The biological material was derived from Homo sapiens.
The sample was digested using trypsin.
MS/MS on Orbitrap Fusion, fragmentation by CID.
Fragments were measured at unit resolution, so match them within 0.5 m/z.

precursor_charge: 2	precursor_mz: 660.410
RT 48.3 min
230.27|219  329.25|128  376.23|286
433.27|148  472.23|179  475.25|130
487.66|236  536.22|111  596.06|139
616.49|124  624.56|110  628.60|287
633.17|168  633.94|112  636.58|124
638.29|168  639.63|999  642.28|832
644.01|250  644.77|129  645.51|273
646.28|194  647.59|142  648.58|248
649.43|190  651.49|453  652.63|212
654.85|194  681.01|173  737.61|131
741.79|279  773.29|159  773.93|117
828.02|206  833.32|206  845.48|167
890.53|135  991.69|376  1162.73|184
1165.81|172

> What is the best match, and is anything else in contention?
1. (tmt)-VTGGMK(ac)VK(tmt): 0.99

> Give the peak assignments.
329.25 [b1+] | 376.23 [y1+] | 475.25 [y2+] | 645.51 [y3+] | 651.49 [precursor-H2O++] | 833.32 [y5+] | 845.48 [b6+] | 890.53 [y6+] | 991.69 [y7+]

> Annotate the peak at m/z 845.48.
At m/z 845.48: b6+, corresponding to the first 6 residues (VTGGMK), charge 1+.

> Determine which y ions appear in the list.
y1, y2, y3, y5, y6 and y7.

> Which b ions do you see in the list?
b1 and b6.

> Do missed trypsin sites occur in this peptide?
No.